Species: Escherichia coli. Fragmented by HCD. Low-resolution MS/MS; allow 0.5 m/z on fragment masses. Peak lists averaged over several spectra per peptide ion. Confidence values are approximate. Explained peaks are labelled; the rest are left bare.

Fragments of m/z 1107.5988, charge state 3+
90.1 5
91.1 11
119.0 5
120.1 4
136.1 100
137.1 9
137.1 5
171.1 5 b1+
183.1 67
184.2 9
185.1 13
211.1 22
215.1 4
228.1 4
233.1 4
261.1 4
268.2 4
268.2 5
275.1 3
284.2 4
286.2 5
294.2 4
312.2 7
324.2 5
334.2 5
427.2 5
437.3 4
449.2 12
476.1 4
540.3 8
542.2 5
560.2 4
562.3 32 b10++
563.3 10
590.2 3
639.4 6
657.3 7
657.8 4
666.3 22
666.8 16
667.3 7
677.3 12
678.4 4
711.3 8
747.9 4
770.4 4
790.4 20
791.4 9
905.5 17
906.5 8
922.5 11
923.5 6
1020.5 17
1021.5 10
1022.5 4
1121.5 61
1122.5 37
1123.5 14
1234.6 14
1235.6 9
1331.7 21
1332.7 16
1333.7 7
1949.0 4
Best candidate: (pam)-VALRAMEAPLRQIVLNC(pam)GEEPSVVANTVK(pam) (confidence 60%)